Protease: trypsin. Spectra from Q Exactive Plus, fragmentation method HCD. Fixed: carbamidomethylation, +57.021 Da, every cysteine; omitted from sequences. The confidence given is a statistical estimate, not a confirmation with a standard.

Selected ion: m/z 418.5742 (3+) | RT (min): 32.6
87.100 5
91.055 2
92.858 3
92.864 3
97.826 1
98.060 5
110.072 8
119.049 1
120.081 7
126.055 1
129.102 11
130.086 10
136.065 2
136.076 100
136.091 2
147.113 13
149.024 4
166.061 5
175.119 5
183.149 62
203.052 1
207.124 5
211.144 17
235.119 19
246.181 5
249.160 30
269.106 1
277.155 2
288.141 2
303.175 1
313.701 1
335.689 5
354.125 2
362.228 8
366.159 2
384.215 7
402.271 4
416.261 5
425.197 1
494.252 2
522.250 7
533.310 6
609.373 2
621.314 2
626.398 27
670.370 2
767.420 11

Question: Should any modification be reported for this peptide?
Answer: No, nothing to report.

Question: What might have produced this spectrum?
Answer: LYPLPHMGVVK
Confidence in the match: almost certain

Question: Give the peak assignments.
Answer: 110.072 imm. H, 129.102 y1-H2O, 130.086 y1-NH3, 136.076 imm. Y, 147.113 y1, 183.149 int(PL-CO), 207.124 int(PH-CO), 211.144 int(PL), 235.119 int(PH), 246.181 y2, 249.160 a2, 269.106 int(HM), 277.155 b2, 335.689 y6++, 366.159 int(PHM), 384.215 y7++, 402.271 y4, 425.197 int(HMGV), 522.250 int(PHMGV), 533.310 y5, 621.314 int(PHMGVV), 670.370 y6, 767.420 y7

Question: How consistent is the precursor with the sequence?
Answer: Compared with the calculated m/z (418.5740), the error amounts to +0.5 ppm.

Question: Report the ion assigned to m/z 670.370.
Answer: m/z 670.370 corresponds to y6, i.e. the last 6 residues (HMGVVK), charge 1+.

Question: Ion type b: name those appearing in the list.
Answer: b2.

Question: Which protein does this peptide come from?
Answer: Succinate dehydrogenase iron-sulfur subunit (LMG27198_21210, A0A9W6LSA2, Methylocystis echinoides), residues 113 to 123.